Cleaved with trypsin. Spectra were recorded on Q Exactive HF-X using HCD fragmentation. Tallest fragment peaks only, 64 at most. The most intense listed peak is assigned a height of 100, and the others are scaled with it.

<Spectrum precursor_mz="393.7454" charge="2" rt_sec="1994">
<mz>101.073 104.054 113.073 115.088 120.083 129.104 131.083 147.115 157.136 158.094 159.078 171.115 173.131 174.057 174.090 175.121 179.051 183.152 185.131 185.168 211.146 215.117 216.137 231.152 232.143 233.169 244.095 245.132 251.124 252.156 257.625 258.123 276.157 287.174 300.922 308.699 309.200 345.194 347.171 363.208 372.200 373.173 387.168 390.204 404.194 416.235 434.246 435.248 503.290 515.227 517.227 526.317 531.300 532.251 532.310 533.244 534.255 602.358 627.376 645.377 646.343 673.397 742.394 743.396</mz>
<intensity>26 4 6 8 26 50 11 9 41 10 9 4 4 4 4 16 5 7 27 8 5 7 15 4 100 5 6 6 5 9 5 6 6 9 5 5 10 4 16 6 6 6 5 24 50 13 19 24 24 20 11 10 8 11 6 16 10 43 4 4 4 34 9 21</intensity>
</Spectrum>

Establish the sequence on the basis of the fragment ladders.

With m/z 393.7454 and charge 2+, the precursor has a neutral mass of 785.476 Da.

y series, C-terminal end first, starting from the mass of water plus a proton (19.018):
y1 147.115: +128.097 = K
y2 276.157: +129.042 = E
y3 390.204: +114.047 = N
y4 503.290: +113.086 = L/I
y5 602.358: +99.068 = V
y6 673.397: +71.039 = A
Difference between MH+ and the last y ion: 113.09 = L/I

Assigned peptide LAVINEK, theoretical mass 785.465 Da. The ladders do not distinguish L from I.

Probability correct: 99%
Interpreted peaks: 129.104: y1-H2O, 147.115: y1, 157.136: a2, 185.131: b2, 276.157: y2, 373.173: y3-NH3, 390.204: y3, 503.290: y4, 602.358: y5, 673.397: y6